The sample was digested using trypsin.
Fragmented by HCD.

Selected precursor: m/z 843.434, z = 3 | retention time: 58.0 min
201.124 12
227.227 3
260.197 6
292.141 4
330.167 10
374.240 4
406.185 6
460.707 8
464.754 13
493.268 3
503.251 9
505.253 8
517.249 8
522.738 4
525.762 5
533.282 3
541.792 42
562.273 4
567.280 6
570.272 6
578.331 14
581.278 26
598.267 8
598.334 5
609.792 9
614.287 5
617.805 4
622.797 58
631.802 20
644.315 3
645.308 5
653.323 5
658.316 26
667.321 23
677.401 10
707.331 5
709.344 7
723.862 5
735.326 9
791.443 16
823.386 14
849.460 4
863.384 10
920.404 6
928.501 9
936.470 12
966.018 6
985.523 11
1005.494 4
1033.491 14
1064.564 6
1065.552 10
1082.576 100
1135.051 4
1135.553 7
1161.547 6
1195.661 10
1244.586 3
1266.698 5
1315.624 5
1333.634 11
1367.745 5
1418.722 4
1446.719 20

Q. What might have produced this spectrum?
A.
1. SIEMHHQGLQTALPGHNVGFNIK [0.99]

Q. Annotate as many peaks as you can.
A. 260.20 y2; 374.24 y3; 578.33 y5; 677.40 y6; 791.44 y7; 928.50 y8; 464.75 y8 2+; 985.52 y9; 493.27 y9 2+; 1082.58 y10; 541.79 y10 2+; 1195.66 y11; 598.33 y11 2+; 1266.70 y12; 1367.75 y13; 966.02 y18 2+; 201.12 b2; 330.17 b3; 598.27 b5; 735.33 b6; 863.38 b7; 920.40 b8; 460.71 b8 2+; 1033.49 b9; 517.25 b9 2+; 1161.55 b10; 581.28 b10 2+; 631.80 b11 2+; 1333.63 b12; 667.32 b12 2+; 1446.72 b13; 723.86 b13 2+; 1135.05 b21 2+; 1065.55 y10-NH3; 533.28 y10-NH3 2+; 1244.59 b11-H2O; 622.80 b11-H2O 2+; 1315.62 b12-H2O; 658.32 b12-H2O 2+; 570.27 a5; 707.33 a6; 1005.49 a9; 1418.72 a13; 292.14 internal PGH; 406.19 internal PGHN; 505.25 internal PGHNV; 562.27 internal PGHNVG; 1135.55 b21 2+ iso1

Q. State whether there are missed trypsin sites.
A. It has none.

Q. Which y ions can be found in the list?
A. y2, y3, y5, y6, y7, y8, y9, y10, y11, y12, y13 and y18.

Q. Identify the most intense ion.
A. Identity of m/z 1082.576: y10 - the last 10 residues (PGHNVGFNIK), charge 1+.